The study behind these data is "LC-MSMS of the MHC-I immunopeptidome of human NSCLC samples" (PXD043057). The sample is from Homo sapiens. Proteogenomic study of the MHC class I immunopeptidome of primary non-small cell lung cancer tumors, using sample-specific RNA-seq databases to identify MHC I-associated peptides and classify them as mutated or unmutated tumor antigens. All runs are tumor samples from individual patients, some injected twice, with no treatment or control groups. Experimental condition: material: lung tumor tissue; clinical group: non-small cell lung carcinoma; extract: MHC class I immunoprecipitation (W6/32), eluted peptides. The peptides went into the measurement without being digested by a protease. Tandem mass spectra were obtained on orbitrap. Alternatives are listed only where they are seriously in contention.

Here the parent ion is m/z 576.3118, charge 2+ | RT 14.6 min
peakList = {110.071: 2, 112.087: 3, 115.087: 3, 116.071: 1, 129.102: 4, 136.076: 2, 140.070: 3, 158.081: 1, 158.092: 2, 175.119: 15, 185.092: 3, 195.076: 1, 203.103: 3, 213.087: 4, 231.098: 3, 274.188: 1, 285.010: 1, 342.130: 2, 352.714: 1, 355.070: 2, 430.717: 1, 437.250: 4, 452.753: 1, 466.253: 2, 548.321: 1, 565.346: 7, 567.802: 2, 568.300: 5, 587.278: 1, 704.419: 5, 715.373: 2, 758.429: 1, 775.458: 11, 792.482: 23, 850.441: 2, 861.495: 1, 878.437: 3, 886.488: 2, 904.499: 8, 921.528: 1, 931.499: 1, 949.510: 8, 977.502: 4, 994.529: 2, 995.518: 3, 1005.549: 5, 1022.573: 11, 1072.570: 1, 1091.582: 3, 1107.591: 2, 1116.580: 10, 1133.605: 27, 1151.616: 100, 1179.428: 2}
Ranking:
#1 ETEARKYVR: high, 99%
PTMs: none; Elemental formula: C49H82N16O16; Calculated monoisotopic mass: 1150.6095 Da; Matched intensity: 74%; Bonds covered: 7 of 8; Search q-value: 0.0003; Species: Homo sapiens; Neutral mass: 1150.609 Da
Assignments:
| m/z | ion |
|---|---|
| 112.09 | imm R-NH3 |
| 136.08 | imm Y |
| 158.09 | y1-NH3 |
| 175.12 | y1 |
| 203.10 | a2 |
| 213.09 | b2-H2O |
| 231.10 | b2 |
| 274.19 | y2 |
| 342.13 | b3-H2O |
| 352.71 | y5-NH3++ |
| 430.72 | b7-H2O++ |
| 437.25 | y3 |
| 452.75 | y7-NH3++ |
| 548.32 | y4-NH3 |
| 565.35 | y4 |
| 567.80 | precursor-NH3++ |
| 587.28 | b5 |
| 704.42 | y5-NH3 |
| 715.37 | b6 |
| 775.46 | y6-NH3 |
| 792.48 | y6 |
| 850.44 | a7 |
| 878.44 | b7 |
| 904.50 | y7-NH3 |
| 921.53 | y7 |
| 949.51 | a8 |
| 977.50 | b8 |
| 1005.55 | y8-NH3 |
| 1022.57 | y8 |
| 1151.62 | precursor |